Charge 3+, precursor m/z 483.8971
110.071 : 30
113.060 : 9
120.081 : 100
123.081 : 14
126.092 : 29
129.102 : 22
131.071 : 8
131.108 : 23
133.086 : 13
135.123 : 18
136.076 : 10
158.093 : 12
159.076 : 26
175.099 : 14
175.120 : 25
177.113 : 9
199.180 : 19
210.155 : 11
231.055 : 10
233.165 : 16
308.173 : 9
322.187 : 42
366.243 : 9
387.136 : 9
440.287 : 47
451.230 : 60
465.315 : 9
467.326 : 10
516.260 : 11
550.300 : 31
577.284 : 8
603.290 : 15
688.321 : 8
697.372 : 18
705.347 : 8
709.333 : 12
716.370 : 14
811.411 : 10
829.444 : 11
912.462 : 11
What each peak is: Imm-F = 120.081 | y3 = 451.230 | y2 = 322.187 | y4 = 550.300 | Imm-H = 110.071 | a2 = 159.076 | y1 = 175.120 | y5 = 697.372 | y1-NH3 = 158.093 | y7 = 912.462 | y8-H2O(2+) = 516.260 | y6 = 811.411
Sequence: DAK[Malonyl]HTNFVEFR
Confidence in the match: 0.99
Modifications: malonylation on K3
Elemental formula: C64H92N18O21
Monoisotopic mass: 1448.6684 Da
Precursor mass error: +0.7 ppm
Backbone bonds with an ion: 7 of 10
Protein: AP-2 complex subunit sigma (Ap2s1, P62743)
Protein's organism: Mus musculus

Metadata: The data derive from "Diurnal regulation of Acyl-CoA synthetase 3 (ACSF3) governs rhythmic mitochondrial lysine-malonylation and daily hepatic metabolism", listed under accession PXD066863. Sample: Mus musculus. Sample details: material: liver; genotype: Acsf3 knockdown (sh-Acsf3); time: 21 hour; extract: anti-malonyl-lysine antibody enrichment; spike-in: heavy SILAC liver reference mix. Proteins were digested with trypsin. The mass spectrometer used was Orbitrap Exploris 480, with HCD as the fragmentation method.